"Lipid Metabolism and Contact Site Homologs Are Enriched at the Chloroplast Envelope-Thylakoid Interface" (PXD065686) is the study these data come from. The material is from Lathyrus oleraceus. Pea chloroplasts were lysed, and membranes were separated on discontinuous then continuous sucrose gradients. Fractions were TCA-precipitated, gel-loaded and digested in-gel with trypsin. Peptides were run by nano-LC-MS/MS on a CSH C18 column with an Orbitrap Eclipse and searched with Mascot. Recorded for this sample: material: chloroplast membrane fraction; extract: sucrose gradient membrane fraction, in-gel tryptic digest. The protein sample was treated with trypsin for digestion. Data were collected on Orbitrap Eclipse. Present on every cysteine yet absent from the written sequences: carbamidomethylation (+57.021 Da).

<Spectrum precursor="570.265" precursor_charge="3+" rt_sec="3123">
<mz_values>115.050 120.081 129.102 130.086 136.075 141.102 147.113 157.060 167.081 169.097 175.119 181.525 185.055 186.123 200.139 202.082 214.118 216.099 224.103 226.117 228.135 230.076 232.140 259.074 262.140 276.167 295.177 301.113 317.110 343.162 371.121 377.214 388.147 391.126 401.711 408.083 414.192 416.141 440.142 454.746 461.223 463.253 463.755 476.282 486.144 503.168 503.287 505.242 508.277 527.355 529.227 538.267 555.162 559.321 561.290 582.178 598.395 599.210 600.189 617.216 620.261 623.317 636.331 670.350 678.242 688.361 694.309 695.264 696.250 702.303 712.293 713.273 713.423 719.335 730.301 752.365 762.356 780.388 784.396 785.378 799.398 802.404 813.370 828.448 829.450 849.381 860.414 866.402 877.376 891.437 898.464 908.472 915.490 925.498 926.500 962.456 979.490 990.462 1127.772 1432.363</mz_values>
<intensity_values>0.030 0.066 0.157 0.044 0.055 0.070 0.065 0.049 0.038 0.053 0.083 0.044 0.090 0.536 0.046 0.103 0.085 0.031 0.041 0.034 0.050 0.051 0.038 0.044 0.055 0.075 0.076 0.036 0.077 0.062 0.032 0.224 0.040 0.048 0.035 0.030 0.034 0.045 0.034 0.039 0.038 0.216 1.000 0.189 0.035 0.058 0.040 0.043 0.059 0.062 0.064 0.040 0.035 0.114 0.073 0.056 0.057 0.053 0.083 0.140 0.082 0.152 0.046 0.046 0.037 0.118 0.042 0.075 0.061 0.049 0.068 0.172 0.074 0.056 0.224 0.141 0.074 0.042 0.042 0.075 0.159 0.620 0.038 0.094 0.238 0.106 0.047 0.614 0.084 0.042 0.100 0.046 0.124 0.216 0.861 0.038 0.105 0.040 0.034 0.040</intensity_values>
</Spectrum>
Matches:
1) SNDADNLINEM(+15.99)VTTR [near certain, 99%]
Modifications: oxidation on M11
Monoisotopic mass: 1707.7734 Da
Protein: Pentatricopeptide repeat-containing protein (KIW84_041768, A0A9D5APR3)
Peak labels:
y7-CH4SO: 802.404
y7: 866.402
b7: 730.301
y3: 377.214
y4: 476.282
b7-NH3: 713.273
y5: 623.317
y6: 752.365
b6: 617.216
y8-CH4SO: 915.490
y6-CH4SO: 688.361
y5-CH4SO: 559.321
y7-NH3: 849.381
y8: 979.490
b2: 202.082
b2-NH3: 185.055
y1: 175.119
b6-NH3: 600.189
b3: 317.110
y2: 276.167
b7-H2O: 712.293
int DNL: 343.162
b5: 503.168
b6-H2O: 599.210
a7: 702.303
int NEM(+15.99): 391.126
int NDAD: 416.141
b4: 388.147
y8-NH3: 962.456
int NDA: 301.113
b5-NH3: 486.144
b4-NH3: 371.121